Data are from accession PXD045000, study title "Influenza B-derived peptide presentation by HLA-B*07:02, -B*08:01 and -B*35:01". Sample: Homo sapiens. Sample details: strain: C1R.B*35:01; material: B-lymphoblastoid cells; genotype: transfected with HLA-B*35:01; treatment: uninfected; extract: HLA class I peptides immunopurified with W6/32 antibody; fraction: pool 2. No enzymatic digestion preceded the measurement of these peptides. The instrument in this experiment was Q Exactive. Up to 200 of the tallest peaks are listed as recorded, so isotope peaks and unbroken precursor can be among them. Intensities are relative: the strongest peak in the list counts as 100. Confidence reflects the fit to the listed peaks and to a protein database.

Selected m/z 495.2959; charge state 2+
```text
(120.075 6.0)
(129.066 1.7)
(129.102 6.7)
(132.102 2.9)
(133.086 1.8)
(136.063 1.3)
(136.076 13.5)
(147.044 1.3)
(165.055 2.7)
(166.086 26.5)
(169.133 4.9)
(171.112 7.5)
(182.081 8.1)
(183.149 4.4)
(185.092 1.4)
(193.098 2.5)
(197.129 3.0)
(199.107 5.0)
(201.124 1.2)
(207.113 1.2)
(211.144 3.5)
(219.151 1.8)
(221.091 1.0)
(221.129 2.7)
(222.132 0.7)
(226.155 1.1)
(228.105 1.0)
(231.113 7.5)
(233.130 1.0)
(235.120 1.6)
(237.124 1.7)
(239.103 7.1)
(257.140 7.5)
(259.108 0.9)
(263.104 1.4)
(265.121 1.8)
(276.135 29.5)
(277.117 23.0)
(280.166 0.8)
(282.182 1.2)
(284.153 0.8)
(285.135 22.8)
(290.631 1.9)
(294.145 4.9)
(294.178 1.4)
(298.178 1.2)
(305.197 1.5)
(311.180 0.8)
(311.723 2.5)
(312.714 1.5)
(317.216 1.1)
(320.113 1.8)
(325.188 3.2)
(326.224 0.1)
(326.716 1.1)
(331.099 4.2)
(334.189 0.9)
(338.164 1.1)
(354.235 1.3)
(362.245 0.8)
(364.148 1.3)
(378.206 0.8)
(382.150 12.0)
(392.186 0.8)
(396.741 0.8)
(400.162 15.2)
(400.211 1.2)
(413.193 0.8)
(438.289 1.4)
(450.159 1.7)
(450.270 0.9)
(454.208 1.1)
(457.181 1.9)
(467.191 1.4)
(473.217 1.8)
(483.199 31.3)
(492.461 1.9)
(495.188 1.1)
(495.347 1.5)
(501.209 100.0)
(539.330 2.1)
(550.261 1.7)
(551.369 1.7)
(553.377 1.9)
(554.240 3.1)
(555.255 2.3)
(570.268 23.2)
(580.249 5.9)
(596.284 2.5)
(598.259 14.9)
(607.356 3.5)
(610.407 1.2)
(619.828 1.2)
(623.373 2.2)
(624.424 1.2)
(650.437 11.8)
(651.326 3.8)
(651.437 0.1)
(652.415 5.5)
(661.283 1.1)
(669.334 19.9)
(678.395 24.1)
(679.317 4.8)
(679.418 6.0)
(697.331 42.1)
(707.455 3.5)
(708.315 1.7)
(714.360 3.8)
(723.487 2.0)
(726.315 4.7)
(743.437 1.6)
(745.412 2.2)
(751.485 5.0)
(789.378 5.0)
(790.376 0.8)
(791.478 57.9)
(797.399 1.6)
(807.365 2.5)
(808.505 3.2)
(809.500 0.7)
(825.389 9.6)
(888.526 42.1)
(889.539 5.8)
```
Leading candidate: TPLARIVGY
Probability correct: 99%
Other candidates: none
Modifications: none
Molecular formula: C46H76N12O12
Precursor mass error: +6.7 ppm
Cleavages seen: 8 of 8
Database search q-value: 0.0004
From protein: 3-ketoacyl-CoA thiolase, mitochondrial (ACAA2, P42765)
Residues: 274-282
Precursor neutral mass: 988.577 Da
Interpreted peaks:
791.478  y7+
888.526  y8+
678.395  y6+
136.076  imm. Y
650.437  internal PLARIV
182.081  y1+
171.112  a2+
239.103  y2+
652.415  b6+
751.485  b7+
199.107  b2+
607.356  y5+
808.505  b8+
539.330  b5+
723.487  a7+
551.369  internal PLARI
294.178  b3-H2O+
624.424  a6+
282.182  internal PLA
221.091  y2-H2O+
651.437  internal PLARIV M+1